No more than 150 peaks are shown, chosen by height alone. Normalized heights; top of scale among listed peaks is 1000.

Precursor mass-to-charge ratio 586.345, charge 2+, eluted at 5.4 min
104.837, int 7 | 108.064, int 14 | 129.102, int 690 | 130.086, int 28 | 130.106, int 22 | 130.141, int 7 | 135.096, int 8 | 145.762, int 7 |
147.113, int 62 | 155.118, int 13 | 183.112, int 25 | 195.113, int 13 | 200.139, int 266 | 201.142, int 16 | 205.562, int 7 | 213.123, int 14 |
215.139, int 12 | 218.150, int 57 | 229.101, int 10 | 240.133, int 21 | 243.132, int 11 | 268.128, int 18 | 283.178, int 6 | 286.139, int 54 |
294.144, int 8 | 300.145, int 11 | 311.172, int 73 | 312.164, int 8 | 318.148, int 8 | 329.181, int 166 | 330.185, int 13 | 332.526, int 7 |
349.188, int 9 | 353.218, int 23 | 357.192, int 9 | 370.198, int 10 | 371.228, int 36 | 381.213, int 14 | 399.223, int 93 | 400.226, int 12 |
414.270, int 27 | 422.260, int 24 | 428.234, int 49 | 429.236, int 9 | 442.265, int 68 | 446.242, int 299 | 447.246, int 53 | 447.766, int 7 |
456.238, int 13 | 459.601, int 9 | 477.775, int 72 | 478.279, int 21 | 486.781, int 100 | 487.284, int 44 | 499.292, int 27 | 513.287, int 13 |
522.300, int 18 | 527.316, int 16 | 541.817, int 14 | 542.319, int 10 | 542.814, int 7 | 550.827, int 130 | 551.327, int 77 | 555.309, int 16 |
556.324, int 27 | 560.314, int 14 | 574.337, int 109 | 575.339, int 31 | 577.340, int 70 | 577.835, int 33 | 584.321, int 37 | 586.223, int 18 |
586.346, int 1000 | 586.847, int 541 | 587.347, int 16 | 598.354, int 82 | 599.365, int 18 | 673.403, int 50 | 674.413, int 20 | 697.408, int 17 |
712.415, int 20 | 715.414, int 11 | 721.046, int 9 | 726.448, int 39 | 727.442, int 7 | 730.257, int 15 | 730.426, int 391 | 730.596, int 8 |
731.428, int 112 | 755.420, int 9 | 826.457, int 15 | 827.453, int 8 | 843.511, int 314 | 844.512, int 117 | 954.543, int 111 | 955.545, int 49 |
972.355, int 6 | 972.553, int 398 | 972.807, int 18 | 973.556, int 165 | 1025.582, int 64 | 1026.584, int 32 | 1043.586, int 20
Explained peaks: y1 +K 147.113 | y2 +A 218.150 | y3 +M 349.188 | y4 +P 446.242 | y5 +K 574.337 | y6 +V 673.403 | y7 +G 730.426 | y8 +L 843.511 | y8^2 422.260 | y9 +E 972.553 | y9^2 486.781 | y10^2 +K 550.827 | b2 +AK 200.139 | b3 +E 329.181 | b4 +L 442.265 | b5 +G 499.292 | b6 +V 598.354 | b7 +K 726.448 | b9 +PM 954.543 | b9^2 477.775 | b10 +A 1025.582 | y1-H2O 129.102 | y1-NH3 130.086 | y4-H2O 428.234 | y10-H2O^2 541.817 | b2-NH3 183.112 | b3-H2O 311.172 | a4 414.270 | parent-H2O^2 577.340 | parent-NH3^2 577.835 | parent^2 586.346 | internal EL-CO 215.139 | internal PM 229.101 | internal EL 243.132 | internal KEL-H2O 353.218 | internal KPM 357.192 | internal KEL 371.228 | internal ELGV 399.223 | y1-H2O M+1 130.106 | b2 M+1 201.142 | b3 M+1 330.185 | internal ELGV M+1 400.226 | y4-H2O M+1 429.236 | y4 M+1 447.246 | b9^2 M+1 478.279 | y9^2 M+1 487.284 | y10-H2O^2 M+1 542.319 | y10^2 M+1 551.327 | y5 M+1 575.339 | parent^2 M+1 586.847 | parent^2 M+2 587.347 | y7 M+1 731.428 | y8 M+1 844.512 | b9 M+1 955.545 | y9 M+1 973.556 | b10 M+1 1026.584
Likeliest peptide: AKELGVKPMAK
Chance of being right: 99%
Mods: none
Chemical formula: C52H94N14O14S
Share of listed intensity explained: 91%
Backbone bonds with an ion: 10 of 10
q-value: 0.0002
Protein: Acetyl-CoA acetyltransferase (CPZ25_015195, A0A4V1GMA6)
Residues: 265-275
Neutral mass: 1170.675 Da
Order taken from the database: none

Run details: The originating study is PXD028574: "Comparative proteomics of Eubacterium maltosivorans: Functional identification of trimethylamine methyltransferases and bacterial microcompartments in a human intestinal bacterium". Sampled organism(s): Eubacterium maltosivorans. Eubacterium maltosivorans, a human gut bacterium, was grown on different quaternary amines (carnitine, choline, betaine) and a further condition to identify proteins such as trimethylamine methyltransferases and bacterial microcompartment proteins involved in their degradation. Each condition was done in two biological replicates and analysed by shotgun proteomics. Conditions of this sample: material: cells; medium: basal medium with 2.5 g/L peptone and 2.5 g/L yeast extract; time: late exponential phase. Protein cleavage by trypsin. MS2 spectra: HCD, acquired on Orbitrap Exploris 480.